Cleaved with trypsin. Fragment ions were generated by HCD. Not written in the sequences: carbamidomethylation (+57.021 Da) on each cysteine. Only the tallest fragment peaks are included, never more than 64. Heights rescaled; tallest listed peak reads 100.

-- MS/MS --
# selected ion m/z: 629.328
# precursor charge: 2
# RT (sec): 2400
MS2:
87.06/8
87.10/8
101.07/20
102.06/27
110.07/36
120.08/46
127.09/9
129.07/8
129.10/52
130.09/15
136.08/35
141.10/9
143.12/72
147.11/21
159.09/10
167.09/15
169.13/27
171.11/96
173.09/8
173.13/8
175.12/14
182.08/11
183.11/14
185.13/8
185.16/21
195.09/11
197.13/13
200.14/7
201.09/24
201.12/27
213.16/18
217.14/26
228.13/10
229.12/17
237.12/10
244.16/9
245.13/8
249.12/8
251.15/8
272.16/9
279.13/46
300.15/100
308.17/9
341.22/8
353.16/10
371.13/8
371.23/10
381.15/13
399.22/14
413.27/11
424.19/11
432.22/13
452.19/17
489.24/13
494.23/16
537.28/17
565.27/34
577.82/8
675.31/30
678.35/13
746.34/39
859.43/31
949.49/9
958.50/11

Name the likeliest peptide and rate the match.
VAEVLAGEGHLY, 99%

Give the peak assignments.
102.06 = imm(E); 110.07 = imm(H); 136.08 = imm(Y); 143.12 = a2+; 171.11 = b2+; 182.08 = y1+; 272.16 = a3+; 300.15 = b3+; 308.17 = internal GHL; 341.22 = internal VLAG; 381.15 = internal GEGH; 399.22 = b4+; 432.22 = y3+; 489.24 = y4+; 675.31 = y6+; 746.34 = y7+; 859.43 = y8+; 958.50 = y9+

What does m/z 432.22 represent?
m/z 432.22 is labelled y3+, which refers to the last 3 residues (HLY), charge 1+.

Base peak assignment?
The peak at m/z 300.15 is b3+: the first 3 residues (VAE), charge 1+.

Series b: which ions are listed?
b2, b3 and b4.